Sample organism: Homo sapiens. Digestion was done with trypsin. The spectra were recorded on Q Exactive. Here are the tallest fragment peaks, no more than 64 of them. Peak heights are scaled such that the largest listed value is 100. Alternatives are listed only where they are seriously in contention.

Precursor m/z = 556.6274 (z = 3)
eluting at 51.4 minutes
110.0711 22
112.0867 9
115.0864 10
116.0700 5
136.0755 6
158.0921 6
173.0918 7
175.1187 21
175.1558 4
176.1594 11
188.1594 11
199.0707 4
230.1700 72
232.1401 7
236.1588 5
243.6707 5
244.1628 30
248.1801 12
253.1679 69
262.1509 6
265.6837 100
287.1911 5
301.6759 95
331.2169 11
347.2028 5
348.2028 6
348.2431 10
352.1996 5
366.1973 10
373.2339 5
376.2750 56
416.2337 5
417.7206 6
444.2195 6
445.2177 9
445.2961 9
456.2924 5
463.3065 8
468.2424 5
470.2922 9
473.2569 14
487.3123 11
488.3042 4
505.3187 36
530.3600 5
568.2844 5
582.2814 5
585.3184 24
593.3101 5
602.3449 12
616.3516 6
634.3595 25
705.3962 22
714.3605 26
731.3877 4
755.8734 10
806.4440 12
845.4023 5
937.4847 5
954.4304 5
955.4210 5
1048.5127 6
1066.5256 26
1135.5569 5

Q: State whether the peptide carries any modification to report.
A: Yes. On the peptide: a TMT 6/10/11-plex tag on the N-terminus, deamidation on N3 and a TMT 6/10/11-plex tag on K10.

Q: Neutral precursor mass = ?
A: 1666.860 Da, from (m/z − 1.00728) × 3.

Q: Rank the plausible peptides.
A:
1. [TMT6plex]-TRN[Deamidated]EMTAEEK[TMT6plex] (prob. 99%)

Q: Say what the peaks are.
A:
* 112.0867 = R-17 immonium
* 173.0918 = internal TA
* 230.1700 = intact tag
* 244.1628 = b2(2+)
* 301.6759 = b3(2+)
* 331.2169 = b1
* 366.1973 = b4(2+)
* 376.2750 = y1
* 470.2922 = b2-17
* 505.3187 = y2
* 582.2814 = b8(2+)
* 585.3184 = b3-17
* 602.3449 = b3
* 616.3516 = y3-18
* 634.3595 = y3
* 705.3962 = y4
* 714.3605 = b4-17
* 731.3877 = b4
* 806.4440 = y5
* 845.4023 = b5-17
* 937.4847 = y6
* 1048.5127 = y7-18
* 1066.5256 = y7

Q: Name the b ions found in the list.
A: b1, b2, b3, b4 and b8.

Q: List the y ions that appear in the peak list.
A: y1, y2, y3, y4, y5, y6 and y7.